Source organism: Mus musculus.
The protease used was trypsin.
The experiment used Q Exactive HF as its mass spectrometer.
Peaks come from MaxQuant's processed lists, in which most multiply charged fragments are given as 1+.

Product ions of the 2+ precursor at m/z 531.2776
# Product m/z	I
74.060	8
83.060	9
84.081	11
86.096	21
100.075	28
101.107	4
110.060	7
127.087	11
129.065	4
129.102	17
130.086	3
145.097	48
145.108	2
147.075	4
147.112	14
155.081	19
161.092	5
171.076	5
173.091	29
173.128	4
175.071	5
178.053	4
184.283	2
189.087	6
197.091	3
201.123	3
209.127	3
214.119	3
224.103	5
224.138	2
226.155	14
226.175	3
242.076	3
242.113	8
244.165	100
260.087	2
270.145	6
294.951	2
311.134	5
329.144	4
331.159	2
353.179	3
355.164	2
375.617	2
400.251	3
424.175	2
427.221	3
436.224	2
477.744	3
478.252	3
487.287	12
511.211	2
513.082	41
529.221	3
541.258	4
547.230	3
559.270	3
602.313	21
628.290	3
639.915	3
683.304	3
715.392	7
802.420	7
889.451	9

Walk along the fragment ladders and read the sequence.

A neutral mass of 1060.541 Da follows from the precursor at m/z 531.2776 with charge 2+.

The y ions, taken from the C-terminus, build up from water plus a proton (19.018):
y1 147.112: +128.094 = K
y2 244.165: +97.053 = P
y? 400.251: +156.086 = a gap that fits R, or G + V (order open)
y? 487.287: +87.036 = S
y? 602.313: +115.026 = D
y? 715.392: +113.079 = L/I
y? 802.420: +87.028 = S
y? 889.451: +87.031 = S
Mass difference, last y ion to MH+: 172.10 = a gap that fits A + T (order open)

Putting the steps together: <172.10>SSLDS<156.086>PK. This is not a full sequence. L stands for leucine or isoleucine, which have the same mass.

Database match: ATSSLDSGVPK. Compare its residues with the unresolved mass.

172.10 = AT (calculated 172.085)
156.086 = GV (calculated 156.090)
The whole peptide comes to 1060.540 Da, against 1060.541 measured.

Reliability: secure
Peak identities: y2 (244.165); a2 (145.097); b2 (173.091); y6 (602.313); imm. L/I (86.096); b2-H2O (155.081); y1-H2O (129.102); y2-H2O (226.155); y1 (147.112); y5 (487.287); imm. K-NH3 (84.081); y9 (889.451); b3-H2O (242.113); imm. T (74.060); y7 (715.392); y8 (802.420); int. TS (189.087); int. TS-H2O (171.076); int. SS (175.071); int. TS-CO (161.092); imm. K (101.107); int. SL-CO (173.128); int. SS-CO (147.075); b4-H2O (329.144); y1-NH3 (130.086); y4 (400.251); int. SL (201.123); int. DSG-H2O (242.076); y9-H2O(2+) (436.224); int. DSG (260.087)